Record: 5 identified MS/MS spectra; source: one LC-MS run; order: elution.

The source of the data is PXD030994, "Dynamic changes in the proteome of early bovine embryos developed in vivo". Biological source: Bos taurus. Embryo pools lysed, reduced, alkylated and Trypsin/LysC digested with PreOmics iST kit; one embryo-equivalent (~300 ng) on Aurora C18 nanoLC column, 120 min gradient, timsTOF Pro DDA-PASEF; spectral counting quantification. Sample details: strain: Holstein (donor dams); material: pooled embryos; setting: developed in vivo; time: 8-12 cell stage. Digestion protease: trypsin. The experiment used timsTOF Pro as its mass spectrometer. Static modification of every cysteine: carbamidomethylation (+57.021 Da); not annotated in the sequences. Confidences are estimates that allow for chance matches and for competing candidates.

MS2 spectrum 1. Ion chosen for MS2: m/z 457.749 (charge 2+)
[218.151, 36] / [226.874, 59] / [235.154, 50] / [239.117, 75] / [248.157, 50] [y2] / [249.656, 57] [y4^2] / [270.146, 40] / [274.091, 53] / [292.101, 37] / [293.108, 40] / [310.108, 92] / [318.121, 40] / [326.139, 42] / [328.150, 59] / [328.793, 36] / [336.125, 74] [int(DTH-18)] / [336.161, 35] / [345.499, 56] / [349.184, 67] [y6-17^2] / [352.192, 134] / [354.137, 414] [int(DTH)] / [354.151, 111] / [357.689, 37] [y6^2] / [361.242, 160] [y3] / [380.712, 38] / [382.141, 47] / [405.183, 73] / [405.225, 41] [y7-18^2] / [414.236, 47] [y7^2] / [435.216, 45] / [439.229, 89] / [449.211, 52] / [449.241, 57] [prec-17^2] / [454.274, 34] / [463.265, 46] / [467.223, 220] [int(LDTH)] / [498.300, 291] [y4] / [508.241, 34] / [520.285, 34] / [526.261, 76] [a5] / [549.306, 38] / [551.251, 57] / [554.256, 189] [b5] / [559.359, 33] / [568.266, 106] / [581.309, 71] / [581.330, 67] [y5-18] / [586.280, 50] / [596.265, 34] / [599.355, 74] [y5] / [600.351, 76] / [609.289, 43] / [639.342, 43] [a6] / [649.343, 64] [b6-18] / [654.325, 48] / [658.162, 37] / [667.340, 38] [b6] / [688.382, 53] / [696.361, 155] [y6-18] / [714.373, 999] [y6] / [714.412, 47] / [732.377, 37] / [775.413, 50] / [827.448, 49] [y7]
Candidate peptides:
#1 SLDTHITK 99%
Mods: none | Share of listed intensity explained: 59% | Stretches of unproven order: T7-K8

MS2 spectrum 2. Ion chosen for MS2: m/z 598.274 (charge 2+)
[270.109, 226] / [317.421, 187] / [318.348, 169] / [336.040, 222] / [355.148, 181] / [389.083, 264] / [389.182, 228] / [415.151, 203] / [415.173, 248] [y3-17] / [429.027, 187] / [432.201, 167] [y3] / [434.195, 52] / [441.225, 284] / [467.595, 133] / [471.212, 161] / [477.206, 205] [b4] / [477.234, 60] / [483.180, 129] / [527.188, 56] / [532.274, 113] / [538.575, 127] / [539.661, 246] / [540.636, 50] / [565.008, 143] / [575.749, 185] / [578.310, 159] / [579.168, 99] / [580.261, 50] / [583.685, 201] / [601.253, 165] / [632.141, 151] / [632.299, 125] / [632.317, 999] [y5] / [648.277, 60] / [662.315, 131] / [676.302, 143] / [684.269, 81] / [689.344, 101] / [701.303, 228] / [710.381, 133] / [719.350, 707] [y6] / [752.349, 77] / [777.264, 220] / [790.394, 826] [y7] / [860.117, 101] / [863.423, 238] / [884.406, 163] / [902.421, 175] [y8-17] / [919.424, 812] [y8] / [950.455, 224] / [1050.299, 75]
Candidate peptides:
#1 FEEASTVPCR 99%
Mods: only the fixed ones | Share of listed intensity explained: 39% | Stretches of unproven order: F1-E2, T6-V7, P8-R10

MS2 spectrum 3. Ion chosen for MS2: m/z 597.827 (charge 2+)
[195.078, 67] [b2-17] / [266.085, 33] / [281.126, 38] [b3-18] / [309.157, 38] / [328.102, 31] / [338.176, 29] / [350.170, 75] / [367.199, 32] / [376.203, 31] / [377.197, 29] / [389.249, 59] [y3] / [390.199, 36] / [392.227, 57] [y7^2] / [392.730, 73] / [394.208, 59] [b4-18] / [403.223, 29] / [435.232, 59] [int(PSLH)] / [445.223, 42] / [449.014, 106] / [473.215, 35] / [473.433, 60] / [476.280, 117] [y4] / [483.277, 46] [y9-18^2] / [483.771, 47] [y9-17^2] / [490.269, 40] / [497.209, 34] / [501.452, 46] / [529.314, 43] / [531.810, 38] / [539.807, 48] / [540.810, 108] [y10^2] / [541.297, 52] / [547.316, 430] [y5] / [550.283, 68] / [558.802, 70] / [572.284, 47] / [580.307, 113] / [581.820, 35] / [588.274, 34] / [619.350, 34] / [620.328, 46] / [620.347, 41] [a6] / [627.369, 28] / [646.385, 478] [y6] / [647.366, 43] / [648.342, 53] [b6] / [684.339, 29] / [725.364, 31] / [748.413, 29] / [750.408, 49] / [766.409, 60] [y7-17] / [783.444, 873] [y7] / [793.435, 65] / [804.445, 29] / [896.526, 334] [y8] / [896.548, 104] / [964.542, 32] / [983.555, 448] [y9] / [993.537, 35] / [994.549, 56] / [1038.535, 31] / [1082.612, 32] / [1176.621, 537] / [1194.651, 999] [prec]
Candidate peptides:
#1 NPSLHVASLTR 99%
Mods: none | Share of listed intensity explained: 63% | Stretches of unproven order: L9-R11

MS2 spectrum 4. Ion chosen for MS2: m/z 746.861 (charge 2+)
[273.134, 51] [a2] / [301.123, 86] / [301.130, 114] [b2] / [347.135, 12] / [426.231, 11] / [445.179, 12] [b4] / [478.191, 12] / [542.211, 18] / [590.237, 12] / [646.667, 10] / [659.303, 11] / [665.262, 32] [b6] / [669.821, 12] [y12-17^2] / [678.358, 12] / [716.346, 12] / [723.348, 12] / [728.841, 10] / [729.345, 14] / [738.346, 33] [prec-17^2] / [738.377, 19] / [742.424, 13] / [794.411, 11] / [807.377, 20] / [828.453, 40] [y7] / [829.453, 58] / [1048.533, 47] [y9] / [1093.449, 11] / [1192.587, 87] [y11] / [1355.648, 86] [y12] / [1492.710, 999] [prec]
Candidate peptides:
#1 HYGSGYSPNELLR 90%
Mods: none | Share of listed intensity explained: 81% | Stretches of unproven order: G3-S4, G5-Y6, S7-R13

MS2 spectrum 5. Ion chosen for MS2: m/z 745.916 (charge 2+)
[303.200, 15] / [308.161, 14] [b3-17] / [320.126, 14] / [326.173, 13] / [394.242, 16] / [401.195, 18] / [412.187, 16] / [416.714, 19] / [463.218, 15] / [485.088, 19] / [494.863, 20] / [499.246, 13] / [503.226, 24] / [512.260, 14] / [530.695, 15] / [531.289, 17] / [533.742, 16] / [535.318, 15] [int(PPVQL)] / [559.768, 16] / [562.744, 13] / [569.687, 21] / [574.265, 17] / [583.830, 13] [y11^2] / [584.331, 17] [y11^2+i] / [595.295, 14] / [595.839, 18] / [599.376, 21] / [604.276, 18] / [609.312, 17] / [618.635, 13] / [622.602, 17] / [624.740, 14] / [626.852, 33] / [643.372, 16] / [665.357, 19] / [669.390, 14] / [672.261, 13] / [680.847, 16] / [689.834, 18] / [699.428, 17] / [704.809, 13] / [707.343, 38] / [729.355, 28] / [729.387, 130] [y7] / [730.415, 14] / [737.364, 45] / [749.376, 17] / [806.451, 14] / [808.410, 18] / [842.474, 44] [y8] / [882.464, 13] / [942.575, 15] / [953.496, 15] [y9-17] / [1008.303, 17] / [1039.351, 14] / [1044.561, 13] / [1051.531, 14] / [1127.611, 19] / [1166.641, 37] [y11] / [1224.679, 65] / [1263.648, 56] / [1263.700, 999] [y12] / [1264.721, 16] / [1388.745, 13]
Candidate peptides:
#1 LNPPVQLPASEGLR 90%
Mods: none | Share of listed intensity explained: 55% | Stretches of unproven order: L1-N2, P4-Q6, P8-R14